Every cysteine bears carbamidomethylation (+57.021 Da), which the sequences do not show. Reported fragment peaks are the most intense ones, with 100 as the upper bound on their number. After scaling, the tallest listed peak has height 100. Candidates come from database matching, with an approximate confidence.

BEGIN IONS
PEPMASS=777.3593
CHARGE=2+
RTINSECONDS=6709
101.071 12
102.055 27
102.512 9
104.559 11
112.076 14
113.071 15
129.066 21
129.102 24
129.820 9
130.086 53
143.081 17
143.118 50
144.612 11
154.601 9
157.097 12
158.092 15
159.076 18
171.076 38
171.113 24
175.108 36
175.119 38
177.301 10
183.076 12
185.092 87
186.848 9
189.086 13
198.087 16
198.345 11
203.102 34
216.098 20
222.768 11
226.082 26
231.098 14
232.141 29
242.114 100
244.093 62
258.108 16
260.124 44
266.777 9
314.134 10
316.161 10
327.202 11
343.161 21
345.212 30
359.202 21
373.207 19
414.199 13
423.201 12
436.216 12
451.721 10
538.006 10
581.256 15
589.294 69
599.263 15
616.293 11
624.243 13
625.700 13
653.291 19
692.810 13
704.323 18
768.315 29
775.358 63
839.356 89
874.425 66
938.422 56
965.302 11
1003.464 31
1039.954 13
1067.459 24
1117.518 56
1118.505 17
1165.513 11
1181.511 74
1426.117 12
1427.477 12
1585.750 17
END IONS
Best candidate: TTGINEVADTETM(ox)R
Estimated confidence: secure, 99%
Molecular formula: C61H104N18O27S
Theoretical neutral mass: 1552.7039 Da
Precursor mass error: +0.1 ppm
Neutral mass: 1552.704 Da
Order not shown by the fragments: T10-E11, T12-M13
Fragment ions: 175.119 (y1+), 423.201 (y3+), 653.291 (y5+), 768.315 (y6+), 839.356 (y7+), 938.422 (y8+), 1067.459 (y9+), 1181.511 (y10+), 203.102 (b2+), 260.124 (b3+), 373.207 (b4+), 616.293 (b6+), 158.092 (y1-NH3+), 359.202 (y3-CH4SO+), 589.294 (y5-CH4SO+), 704.323 (y6-CH4SO+), 775.358 (y7-CH4SO+), 874.425 (y8-CH4SO+), 1003.464 (y9-CH4SO+), 1117.518 (y10-CH4SO+), 185.092 (b2-H2O+), 242.114 (b3-H2O+), 599.263 (b6-NH3+), 175.108 (a2+), 345.212 (a4+), 343.161 (NEV internal), 414.199 (GINE internal), 102.055 (Imm-E)

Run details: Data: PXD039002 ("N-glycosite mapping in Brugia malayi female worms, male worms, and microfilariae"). Sample from Brugia malayi. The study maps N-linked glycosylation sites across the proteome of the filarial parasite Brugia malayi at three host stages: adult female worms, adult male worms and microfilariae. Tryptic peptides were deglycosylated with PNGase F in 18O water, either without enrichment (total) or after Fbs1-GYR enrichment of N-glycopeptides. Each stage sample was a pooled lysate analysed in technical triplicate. The sample: material: whole worms; time: adult male; treatment: PNGase F deglycosylation in 18O water; extract: total tryptic peptides (no enrichment). The digestion used trypsin. Which instrument? Q Exactive.